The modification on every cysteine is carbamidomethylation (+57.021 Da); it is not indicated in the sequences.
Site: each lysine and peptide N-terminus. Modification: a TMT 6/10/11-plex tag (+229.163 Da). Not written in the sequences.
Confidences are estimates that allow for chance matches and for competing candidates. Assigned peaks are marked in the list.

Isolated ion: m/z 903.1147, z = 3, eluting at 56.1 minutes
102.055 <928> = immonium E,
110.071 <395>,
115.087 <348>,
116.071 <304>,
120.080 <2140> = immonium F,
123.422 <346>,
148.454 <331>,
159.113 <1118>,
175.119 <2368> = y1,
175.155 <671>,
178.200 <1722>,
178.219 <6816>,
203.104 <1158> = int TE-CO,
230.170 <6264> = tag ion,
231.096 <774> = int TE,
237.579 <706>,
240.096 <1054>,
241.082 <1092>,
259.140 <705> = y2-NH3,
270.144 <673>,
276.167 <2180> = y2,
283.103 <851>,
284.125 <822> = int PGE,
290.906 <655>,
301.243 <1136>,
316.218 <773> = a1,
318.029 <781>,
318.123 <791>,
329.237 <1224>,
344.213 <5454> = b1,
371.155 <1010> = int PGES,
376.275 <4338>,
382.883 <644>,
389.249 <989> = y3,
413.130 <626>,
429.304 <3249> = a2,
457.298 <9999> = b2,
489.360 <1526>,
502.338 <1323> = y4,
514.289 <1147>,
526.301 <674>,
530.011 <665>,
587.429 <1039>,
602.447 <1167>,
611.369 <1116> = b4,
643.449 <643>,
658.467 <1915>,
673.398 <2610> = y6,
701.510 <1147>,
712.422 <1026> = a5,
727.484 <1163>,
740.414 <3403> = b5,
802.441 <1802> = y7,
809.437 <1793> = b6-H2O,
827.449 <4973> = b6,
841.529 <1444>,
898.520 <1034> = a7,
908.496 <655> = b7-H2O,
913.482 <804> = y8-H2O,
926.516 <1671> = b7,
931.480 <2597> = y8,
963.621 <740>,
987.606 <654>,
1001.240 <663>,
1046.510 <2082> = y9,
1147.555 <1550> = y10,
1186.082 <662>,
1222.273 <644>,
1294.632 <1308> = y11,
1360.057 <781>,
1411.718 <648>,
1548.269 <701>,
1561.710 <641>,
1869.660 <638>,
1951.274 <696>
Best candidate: NIPGESVTEEQFTDEEGNLITR
Confidence: confident, 99%
Other possibilities: n/a
Mods: only the fixed ones
Formula: C112[13C]4H184N29[15N]O44
Calculated monoisotopic mass: 2706.3187 Da
Intensity explained: 60%
Protein match: Ankyrin 3, epithelial (Ank3, S4R2S8)
Location: 1923-1944
Protein's organism: Mus musculus
Stretches of unproven order: P3-G4, T8-Q11, G17-N18

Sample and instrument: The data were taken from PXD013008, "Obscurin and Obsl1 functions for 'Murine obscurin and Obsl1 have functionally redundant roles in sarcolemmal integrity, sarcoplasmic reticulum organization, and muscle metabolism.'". Sample: Mus musculus. Conditions of this sample: run type: fraction series; material: tibialis anterior muscle. The enzyme used for digestion was trypsin. Instrument: LTQ Orbitrap Elite (fragmentation by HCD).